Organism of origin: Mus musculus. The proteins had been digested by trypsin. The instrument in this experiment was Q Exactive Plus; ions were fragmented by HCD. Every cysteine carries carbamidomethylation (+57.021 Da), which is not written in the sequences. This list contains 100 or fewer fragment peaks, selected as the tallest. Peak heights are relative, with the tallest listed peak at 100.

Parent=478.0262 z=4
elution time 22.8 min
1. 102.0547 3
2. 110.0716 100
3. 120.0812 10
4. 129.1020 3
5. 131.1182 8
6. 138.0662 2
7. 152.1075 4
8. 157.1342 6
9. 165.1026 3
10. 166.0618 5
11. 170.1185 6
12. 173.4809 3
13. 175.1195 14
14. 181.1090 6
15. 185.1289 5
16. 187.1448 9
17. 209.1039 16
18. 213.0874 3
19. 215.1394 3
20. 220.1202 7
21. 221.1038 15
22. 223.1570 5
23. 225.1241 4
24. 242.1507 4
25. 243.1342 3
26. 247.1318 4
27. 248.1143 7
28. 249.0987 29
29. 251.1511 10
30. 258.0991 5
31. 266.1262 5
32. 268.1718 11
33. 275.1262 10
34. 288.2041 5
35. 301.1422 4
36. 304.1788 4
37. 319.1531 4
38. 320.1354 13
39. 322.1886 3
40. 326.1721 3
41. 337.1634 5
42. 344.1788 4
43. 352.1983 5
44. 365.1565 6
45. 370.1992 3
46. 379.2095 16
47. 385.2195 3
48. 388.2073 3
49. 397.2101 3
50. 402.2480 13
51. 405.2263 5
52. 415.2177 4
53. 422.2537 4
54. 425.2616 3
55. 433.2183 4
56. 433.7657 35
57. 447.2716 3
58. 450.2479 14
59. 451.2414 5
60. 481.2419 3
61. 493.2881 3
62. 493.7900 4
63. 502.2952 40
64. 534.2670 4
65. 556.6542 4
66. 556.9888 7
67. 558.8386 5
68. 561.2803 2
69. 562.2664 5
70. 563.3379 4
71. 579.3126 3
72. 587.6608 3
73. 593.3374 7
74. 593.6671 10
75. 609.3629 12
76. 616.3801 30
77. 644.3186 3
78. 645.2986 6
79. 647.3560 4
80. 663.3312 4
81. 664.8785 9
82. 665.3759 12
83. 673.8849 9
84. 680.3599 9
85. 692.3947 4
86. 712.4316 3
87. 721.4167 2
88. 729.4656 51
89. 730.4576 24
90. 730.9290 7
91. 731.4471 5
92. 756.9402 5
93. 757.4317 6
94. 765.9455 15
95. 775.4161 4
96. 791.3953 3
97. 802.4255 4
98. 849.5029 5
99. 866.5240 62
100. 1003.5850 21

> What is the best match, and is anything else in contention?
  IQHALETIHHLK(hib)NLR, high

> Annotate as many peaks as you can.
175.1195 is y1, 288.2041 is y2, 402.2480 is y3, 616.3801 is y4, 729.4656 is y5, 866.5240 is y6, 433.7657 is y6^2+, 1003.5850 is y7, 502.2952 is y7^2+, 558.8386 is y8^2+, 609.3629 is y9^2+, 673.8849 is y10^2+, 765.9455 is y12^2+, 556.6542 is y13^3+, 242.1507 is b2, 379.2095 is b3, 450.2479 is b4, 563.3379 is b5, 647.3560 is b11^2+, 385.2195 is y3-NH3, 712.4316 is y5-NH3, 849.5029 is y6-NH3, 664.8785 is y10-H2O^2+, 665.3759 is y10-NH3^2+, 721.4167 is y11-H2O^2+, 756.9402 is y12-H2O^2+, 757.4317 is y12-NH3^2+, 225.1241 is b2-NH3, 433.2183 is b4-NH3, 775.4161 is b7-H2O, 388.2073 is b7-H2O^2+, 422.2537 is a4, 157.1342 is internal AL-CO, 181.1090 is internal HA-CO, 185.1289 is internal AL, 187.1448 is internal TI-CO, 209.1039 is internal HA, 215.1394 is internal TI, 223.1570 is internal IH-CO, 243.1342 is internal LE, 247.1318 is internal HH-CO, 251.1511 is internal IH, 266.1262 is internal QH, 275.1262 is internal HH, 322.1886 is internal HAL, 337.1634 is internal QHA, 352.1983 is internal TIH, 415.2177 is internal ALET, 481.2419 is internal ETIH, 102.0547 is immonium E, 110.0716 is immonium H, 556.9888 is y13^3+ M+1

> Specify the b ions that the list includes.
b2, b3, b4, b5 and b11.

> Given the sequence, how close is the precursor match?
Compared with the calculated m/z (478.0246), the error amounts to +3.3 ppm.